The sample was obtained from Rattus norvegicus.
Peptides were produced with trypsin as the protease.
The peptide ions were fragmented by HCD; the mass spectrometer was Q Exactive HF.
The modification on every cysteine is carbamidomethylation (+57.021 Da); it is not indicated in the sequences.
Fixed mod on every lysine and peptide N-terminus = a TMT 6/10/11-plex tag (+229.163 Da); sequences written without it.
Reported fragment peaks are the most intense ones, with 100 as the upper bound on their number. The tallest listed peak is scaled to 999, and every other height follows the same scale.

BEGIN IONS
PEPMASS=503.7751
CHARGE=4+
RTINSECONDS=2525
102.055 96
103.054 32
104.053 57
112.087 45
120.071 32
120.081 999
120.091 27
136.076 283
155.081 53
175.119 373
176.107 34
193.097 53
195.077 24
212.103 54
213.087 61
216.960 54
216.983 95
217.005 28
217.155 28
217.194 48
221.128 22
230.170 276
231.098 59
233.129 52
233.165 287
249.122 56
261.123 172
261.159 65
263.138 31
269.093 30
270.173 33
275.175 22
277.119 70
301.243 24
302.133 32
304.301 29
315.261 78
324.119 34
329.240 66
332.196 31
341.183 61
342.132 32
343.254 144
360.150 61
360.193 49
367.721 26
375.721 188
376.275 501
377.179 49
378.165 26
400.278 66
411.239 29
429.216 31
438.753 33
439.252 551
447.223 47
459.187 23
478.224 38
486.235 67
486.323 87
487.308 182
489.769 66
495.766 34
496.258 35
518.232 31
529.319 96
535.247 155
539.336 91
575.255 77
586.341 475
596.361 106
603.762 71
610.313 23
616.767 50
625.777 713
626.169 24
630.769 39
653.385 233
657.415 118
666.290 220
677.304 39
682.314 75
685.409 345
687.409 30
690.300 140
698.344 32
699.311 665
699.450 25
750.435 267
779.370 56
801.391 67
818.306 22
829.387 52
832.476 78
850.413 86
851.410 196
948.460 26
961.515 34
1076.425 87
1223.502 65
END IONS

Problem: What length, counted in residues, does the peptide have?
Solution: 15 residues in total.

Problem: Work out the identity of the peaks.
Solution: 102.055 -> imm. E | 120.081 -> imm. F | 136.076 -> imm. Y | 212.103 -> PGG internal | 230.170 -> cleaved tag | 270.173 -> y2^2 | 301.243 -> a1 | 302.133 -> TEA internal | 329.240 -> b1 | 375.721 -> y5^2 | 376.275 -> y1 | 378.165 -> FET internal | 400.278 -> b2 | 411.239 -> y6^2 | 529.319 -> b3 | 539.336 -> y2 | 586.341 -> b4 | 596.361 -> y3 | 653.385 -> y4 | 657.415 -> a5 | 685.409 -> b5 | 750.435 -> y5 | 832.476 -> b6 | 961.515 -> b7

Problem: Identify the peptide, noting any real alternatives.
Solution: VAEGVFETEAPGGYK (confident)

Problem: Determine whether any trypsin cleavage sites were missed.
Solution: None.

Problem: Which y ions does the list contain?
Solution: y1, y2, y3, y4, y5 and y6.